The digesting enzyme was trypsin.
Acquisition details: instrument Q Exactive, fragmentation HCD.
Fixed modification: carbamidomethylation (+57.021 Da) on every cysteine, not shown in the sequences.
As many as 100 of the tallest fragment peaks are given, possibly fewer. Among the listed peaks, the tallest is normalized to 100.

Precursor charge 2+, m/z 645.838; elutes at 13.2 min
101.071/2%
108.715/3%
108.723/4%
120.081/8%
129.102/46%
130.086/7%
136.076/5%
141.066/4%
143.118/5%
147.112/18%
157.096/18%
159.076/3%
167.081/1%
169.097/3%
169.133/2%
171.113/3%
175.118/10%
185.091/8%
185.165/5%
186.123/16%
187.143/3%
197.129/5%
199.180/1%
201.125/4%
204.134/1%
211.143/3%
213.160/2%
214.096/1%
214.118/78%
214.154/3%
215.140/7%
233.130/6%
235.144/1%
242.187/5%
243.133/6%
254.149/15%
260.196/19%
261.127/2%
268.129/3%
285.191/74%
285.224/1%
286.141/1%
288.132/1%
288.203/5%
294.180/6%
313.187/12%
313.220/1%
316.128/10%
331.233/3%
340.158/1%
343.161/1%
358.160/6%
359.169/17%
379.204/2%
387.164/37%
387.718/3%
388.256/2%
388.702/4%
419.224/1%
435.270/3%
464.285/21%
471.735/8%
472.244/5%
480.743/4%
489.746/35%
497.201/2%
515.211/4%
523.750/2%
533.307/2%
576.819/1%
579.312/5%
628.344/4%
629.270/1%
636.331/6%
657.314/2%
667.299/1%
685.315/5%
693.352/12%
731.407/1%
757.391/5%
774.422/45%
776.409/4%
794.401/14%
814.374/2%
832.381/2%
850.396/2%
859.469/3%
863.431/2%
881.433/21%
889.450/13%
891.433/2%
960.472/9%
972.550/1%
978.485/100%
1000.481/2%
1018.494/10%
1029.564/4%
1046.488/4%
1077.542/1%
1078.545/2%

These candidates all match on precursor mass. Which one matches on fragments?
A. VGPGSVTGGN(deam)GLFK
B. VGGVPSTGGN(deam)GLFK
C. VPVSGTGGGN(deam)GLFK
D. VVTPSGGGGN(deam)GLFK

VGGVPSTGGN(deam)GLFK, choice B. Matched b and y ions by option: 9 for A, 13 for B, 7 for C and 6 for D.

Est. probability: 0.99
Fragment matches: imm(F) (120.081) | a2 (129.102) | y1-NH3 (130.086) | TG-H2O internal (141.066) | GL-CO internal (143.118) | y1 (147.112) | b2 (157.096) | TG internal (159.076) | PS-H2O internal (167.081) | VP-CO internal (169.133) | GL internal (171.113) | PS internal (185.091) | a3 (186.123) | VP internal (197.129) | b3 (214.118) | GVP internal (254.149) | PST-H2O internal (268.129) | a4 (285.191) | PST internal (286.141) | y2 (294.180) | b4 (313.187) | PSTG internal (343.161) | y8-H2O²⁺ (388.702) | y4 (464.285) | y10-H2O²⁺ (480.743) | y10²⁺ (489.746) | PSTGGN(deam) internal (515.211) | y5 (579.312) | y6 (636.331) | y7 (693.352) | y8 (794.401) | y9 (881.433) | y10-H2O (960.472) | y10 (978.485)